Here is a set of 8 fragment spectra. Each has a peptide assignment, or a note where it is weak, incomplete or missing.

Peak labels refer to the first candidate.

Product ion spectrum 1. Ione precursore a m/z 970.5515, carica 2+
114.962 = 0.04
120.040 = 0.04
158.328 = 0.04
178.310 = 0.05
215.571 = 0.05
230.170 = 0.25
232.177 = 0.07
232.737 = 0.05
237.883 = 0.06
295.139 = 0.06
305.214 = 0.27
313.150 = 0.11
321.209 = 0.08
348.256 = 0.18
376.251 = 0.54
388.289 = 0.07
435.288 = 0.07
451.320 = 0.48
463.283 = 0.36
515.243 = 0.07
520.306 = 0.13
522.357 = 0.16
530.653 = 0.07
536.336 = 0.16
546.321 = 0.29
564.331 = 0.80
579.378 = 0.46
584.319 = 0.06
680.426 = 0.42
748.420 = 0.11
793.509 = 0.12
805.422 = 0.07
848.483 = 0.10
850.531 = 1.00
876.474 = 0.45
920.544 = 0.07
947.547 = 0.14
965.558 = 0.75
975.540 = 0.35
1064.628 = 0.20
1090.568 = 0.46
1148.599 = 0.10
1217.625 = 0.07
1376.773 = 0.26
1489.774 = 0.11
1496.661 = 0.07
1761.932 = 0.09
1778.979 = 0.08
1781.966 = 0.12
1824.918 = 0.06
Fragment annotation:
ion	m/z
y1 +K[TMTpro]	451.320
y2 +A	522.357
y3 +G	579.378
y4 +T	680.426
y5 +I	793.509
y6 +G	850.531
y7 +N[Deamidated]	965.558
y8 +V	1064.628
y11 +PSQ	1376.773
b1 +[TMTpro]-A	376.251
b2 +S	463.283
b3 +T	564.331
b5 +PS	748.420
b6 +Q	876.474
b7 +V	975.540
b8 +N[Deamidated]	1090.568
b13	1489.774
y7-H2O	947.547
b3-H2O	546.321
a1	348.256
a2	435.288
a3	536.336
a6	848.483
internal-PSQ-H2O	295.139
internal-PSQ	313.150
whole tag	305.214
Peptide call: [TMTpro]-ASTPSQVN[Deamidated]GITGAK[TMTpro]
Posterior probability: 99%

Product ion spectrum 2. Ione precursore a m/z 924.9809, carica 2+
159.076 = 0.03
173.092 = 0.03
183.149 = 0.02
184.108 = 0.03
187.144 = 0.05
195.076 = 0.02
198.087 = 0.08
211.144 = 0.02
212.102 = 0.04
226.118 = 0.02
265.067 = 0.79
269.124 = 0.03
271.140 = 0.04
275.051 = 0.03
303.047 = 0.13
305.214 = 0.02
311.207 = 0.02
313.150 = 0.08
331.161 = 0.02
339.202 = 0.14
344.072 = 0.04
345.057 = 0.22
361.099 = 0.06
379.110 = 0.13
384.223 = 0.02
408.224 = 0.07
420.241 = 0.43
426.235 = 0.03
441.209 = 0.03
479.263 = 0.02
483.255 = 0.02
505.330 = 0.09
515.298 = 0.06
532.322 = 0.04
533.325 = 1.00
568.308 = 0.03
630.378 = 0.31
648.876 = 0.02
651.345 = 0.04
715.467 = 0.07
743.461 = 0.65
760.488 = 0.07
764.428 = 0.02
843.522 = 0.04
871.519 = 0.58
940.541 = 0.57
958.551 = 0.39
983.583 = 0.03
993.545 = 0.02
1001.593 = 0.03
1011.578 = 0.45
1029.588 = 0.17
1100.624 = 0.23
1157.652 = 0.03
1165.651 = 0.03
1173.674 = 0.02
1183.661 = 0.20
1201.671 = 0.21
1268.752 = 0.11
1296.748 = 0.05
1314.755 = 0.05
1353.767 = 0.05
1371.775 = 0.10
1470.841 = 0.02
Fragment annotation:
ion	m/z
y2 +PC[+45.9877]	265.067
y3 +N	379.110
b1 +[+304.2071]-D	420.241
b2 +I	533.325
b3 +P	630.378
b4 +L	743.461
b5 +Q	871.519
b6 +S	958.551
b7 +A	1029.588
b8 +A	1100.624
b9 +T	1201.671
b10 +L	1314.755
b11 +G	1371.775
b12 +V	1470.841
y3-H2O	361.099
b6-H2O	940.541
b7-H2O	1011.578
b9-H2O	1183.661
b10-H2O	1296.748
b11-H2O	1353.767
a2	505.330
a4	715.467
a5	843.522
a7	1001.593
a9	1173.674
internal-SA	159.076
internal-AT	173.092
internal-IP-CO	183.149
internal-NP-CO	184.108
internal-IP	211.144
internal-NP	212.102
internal-GVN	271.140
internal-SAAT	331.161
internal-PLQ	339.202
internal-LGVN	384.223
internal-PLQS	426.235
internal-PLQSAA	568.308
whole tag	305.214
Peptide call: [+304.2071]-DIPLQSAATLGVNPC[+45.9877]
Posterior probability: 90%

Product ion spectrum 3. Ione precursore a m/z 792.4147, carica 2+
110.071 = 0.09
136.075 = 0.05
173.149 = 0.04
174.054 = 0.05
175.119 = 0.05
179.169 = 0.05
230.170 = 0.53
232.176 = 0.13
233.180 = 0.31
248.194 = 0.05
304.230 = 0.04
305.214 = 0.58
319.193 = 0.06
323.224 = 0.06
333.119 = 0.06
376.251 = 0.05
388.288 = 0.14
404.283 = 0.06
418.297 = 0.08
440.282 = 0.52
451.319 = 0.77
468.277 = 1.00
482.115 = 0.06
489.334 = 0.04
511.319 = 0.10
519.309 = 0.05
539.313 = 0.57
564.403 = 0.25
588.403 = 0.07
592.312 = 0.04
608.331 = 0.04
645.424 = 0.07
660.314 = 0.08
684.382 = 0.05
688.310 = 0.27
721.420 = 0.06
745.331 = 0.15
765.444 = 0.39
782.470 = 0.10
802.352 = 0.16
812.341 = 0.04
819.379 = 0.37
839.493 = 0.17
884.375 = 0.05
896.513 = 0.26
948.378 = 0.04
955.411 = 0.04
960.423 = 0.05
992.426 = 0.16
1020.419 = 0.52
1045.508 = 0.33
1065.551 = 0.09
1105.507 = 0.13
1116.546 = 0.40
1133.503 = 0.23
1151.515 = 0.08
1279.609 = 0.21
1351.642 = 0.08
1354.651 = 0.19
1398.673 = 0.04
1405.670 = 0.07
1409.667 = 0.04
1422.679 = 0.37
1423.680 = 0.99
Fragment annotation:
ion	m/z
y1 +K[+304.2071]	451.319
y2 +L	564.403
y3 +W[+31.9898]	782.470
y4 +G	839.493
y5 +G	896.513
y6 +C[+45.9877]	1045.508
y7 +A	1116.546
b1 +[+304.2071]-Y	468.277
b2 +A	539.313
b3 +C[+45.9877]	688.310
b4 +G	745.331
b5 +G	802.352
b6 +W[+31.9898]	1020.419
b7 +L	1133.503
y3-NH3	765.444
a1	440.282
a2	511.319
a3	660.314
a6	992.426
a7	1105.507
internal-GGW[+31.9898]	333.119
internal-C[+45.9877]GGW[+31.9898]	482.115
Imm-Y	136.075
whole tag	305.214
Peptide call: [+304.2071]-YAC[+45.9877]GGW[+31.9898]LK[+304.2071]
Posterior probability: 40%
Also possible: another sequence or form 60%

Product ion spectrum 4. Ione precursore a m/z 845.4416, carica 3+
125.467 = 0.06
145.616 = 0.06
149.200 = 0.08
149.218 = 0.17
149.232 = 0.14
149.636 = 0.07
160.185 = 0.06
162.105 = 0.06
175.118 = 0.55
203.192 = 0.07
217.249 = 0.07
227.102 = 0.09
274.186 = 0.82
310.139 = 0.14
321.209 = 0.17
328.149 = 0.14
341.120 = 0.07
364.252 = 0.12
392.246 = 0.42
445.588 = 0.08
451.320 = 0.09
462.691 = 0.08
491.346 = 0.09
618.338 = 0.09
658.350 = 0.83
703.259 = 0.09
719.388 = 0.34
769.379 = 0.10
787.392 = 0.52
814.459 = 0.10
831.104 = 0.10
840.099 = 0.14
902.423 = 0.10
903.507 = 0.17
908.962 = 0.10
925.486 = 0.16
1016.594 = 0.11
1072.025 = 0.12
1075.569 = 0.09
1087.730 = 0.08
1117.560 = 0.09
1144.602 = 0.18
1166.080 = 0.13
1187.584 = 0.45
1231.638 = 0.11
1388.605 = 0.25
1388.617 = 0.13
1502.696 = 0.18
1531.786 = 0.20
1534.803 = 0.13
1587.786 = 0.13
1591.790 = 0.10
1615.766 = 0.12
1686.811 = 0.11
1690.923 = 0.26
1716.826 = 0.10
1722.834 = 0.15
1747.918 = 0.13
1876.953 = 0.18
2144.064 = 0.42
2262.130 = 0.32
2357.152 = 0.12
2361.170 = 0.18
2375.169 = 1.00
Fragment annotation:
ion	m/z
y1 +R	175.118
y2 +V	274.186
y6	658.350
y7 +E	787.392
y8 +D	902.423
y18 2+	1072.025
b1 +[TMTpro]-S	392.246
b3 +PE	618.338
b4 +T	719.388
b6 +IA	903.507
b7 +L	1016.594
b12	1747.918
b13 +E	1876.953
y7-H2O	769.379
y11-NH3	1388.605
b5-H2O	814.459
a1	364.252
internal-PE	227.102
internal-PET-H2O	310.139
internal-PET	328.149
Peptide call: [TMTpro]-SPETIALIW[Dioxidation]ERDEPGTEVR
Posterior probability: 85%
Also possible: another sequence or form 15%

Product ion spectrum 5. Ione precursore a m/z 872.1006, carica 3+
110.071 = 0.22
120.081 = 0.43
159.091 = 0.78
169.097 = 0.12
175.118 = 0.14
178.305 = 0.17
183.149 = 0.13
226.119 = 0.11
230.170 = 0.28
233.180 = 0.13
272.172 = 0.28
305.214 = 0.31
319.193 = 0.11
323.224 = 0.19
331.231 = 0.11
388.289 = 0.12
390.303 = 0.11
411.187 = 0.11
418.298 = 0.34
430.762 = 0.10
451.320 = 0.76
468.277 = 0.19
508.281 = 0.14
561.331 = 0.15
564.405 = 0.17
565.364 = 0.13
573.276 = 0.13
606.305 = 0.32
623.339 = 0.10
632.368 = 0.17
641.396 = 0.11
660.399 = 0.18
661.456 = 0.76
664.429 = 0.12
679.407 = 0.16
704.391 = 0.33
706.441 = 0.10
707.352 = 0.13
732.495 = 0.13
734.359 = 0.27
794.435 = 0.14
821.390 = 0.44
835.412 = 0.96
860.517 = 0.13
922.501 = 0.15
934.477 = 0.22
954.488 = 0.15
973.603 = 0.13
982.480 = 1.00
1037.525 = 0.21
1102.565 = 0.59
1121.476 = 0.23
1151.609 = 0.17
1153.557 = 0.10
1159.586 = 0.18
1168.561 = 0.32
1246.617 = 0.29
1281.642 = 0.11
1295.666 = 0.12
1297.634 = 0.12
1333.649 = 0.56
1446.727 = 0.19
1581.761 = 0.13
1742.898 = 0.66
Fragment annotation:
ion	m/z
y1 +R	175.118
y2 +P	272.172
y6	734.359
y7 +S	821.390
y8 +L	934.477
y10 +PA	1102.565
y11 +G	1159.586
y12 +S	1246.617
y13 +S	1333.649
y14 +L	1446.727
b3 +[TMTpro]-EGD	606.305
b4 +T	707.352
b5 +Q	835.412
b6 +F	982.480
b7 +W	1168.561
b8 +L	1281.642
y4-NH3	573.276
a6	954.488
internal-PA	169.097
internal-QP	226.119
Imm-F	120.081
Imm-W	159.091
whole tag	305.214
Peptide call: [TMTpro]-EGDTQFWLSSGPALSGSW[Trp->Kynurenin]QPR
Posterior probability: 85%
Also possible: another sequence or form 15%

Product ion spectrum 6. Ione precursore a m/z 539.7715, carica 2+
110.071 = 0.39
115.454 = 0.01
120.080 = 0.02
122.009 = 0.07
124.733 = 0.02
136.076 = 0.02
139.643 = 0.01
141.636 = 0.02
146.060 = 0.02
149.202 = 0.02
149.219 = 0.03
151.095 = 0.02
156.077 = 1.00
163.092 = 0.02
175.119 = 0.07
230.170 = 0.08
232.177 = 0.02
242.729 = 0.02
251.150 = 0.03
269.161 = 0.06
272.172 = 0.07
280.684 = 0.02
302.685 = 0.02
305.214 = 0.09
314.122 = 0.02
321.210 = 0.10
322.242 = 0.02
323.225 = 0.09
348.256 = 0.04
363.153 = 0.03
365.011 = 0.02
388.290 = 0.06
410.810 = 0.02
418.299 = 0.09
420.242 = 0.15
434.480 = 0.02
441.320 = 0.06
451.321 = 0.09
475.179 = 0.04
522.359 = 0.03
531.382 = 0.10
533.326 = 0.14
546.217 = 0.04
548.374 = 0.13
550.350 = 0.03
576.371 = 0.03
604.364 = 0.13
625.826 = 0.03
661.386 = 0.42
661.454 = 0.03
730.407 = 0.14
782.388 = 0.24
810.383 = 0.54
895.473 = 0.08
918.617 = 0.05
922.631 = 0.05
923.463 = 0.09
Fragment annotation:
ion	m/z
y1 +H	156.077
y2 +I	269.161
y4 +GC[+45.9877]	475.179
y5 +A	546.217
b1 +[+304.2071]-D	420.242
b2 +L	533.326
b3 +A	604.364
b4 +G	661.386
b5 +C[+45.9877]	810.383
b6 +I	923.463
y2-H2O	251.150
a3	576.371
a5	782.388
a6	895.473
Imm-H	110.071
whole tag	305.214
Peptide call: [+304.2071]-DLAGC[+45.9877]IH
Posterior probability: 80%
Also possible: another sequence or form 20%

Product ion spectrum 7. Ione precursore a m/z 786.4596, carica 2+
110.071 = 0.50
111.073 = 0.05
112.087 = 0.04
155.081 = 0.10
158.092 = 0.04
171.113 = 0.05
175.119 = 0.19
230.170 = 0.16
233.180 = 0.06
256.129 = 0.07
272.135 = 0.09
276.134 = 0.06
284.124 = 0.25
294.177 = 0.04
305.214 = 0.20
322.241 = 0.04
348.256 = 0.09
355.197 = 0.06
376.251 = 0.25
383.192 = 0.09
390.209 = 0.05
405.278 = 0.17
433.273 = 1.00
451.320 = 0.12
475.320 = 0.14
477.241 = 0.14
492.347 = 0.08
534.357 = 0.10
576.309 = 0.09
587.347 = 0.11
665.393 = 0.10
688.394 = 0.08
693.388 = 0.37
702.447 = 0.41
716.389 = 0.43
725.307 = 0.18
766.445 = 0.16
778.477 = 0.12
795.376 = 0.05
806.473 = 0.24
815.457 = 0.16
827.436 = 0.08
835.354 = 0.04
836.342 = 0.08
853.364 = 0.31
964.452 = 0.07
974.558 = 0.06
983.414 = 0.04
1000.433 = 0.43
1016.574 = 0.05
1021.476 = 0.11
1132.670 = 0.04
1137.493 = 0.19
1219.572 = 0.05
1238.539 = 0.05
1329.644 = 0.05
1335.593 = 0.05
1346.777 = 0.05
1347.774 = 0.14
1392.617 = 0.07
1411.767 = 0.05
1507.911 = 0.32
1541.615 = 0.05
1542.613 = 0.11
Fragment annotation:
ion	m/z
y1 +K[TMTpro]	451.320
y4 +PAM[Oxidation]	766.445
b1 +[TMTpro]-A	376.251
b2 +V	475.320
b3 +W[Dioxidation]	693.388
b4 +L	806.473
b6 +PA	974.558
y2-CH4SO	534.357
y4-CH4SO	702.447
y7-CH4SO	1132.670
a1	348.256
a3	665.393
a4	778.477
whole tag	305.214
Peptide call: [TMTpro]-AVW[Dioxidation]LPAM[Oxidation]K[TMTpro]
Posterior probability: 90%

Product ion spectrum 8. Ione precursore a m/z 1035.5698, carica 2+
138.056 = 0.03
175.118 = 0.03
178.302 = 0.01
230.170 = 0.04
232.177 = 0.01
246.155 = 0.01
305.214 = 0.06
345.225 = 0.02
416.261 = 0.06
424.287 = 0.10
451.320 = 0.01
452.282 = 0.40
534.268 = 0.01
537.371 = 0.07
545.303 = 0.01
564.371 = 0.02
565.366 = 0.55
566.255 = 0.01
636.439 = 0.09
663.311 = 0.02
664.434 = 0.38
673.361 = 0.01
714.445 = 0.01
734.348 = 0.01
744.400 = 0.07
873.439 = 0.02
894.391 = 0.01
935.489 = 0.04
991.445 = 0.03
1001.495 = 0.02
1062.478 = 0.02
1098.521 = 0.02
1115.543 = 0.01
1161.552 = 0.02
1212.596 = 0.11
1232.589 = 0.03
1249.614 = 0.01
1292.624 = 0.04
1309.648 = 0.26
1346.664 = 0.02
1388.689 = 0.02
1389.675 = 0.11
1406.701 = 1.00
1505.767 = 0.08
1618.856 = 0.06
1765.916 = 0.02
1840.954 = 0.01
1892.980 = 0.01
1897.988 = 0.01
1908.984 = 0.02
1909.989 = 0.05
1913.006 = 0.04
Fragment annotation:
ion	m/z
y1 +R	175.118
y2 +A	246.155
y3 +V	345.225
y4 +A	416.261
y5 +E	545.303
y6 +Q	673.361
y7 +A	744.400
y8 +E	873.439
y9 +Q	1001.495
y10 +N	1115.543
y11 +P	1212.596
y12 +P	1309.648
y13 +P	1406.701
y14 +V	1505.767
y15 +L	1618.856
b1 +[TMTpro]-F	452.282
b2 +L	565.366
b3 +V	664.434
y10-NH3	1098.521
y12-NH3	1292.624
y13-H2O	1388.689
y13-NH3	1389.675
a1	424.287
a2	537.371
a3	636.439
internal-PPPNQ	534.268
internal-PPNQE	566.255
internal-PPPNQE	663.311
whole tag	305.214
Peptide call: [TMTpro]-FLVPPPNQEAQEAVAR
Posterior probability: 99%

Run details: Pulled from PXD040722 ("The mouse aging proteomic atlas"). The biological material was derived from Mus musculus. Proteins were digested with trypsin. Acquired on Orbitrap Fusion Lumos.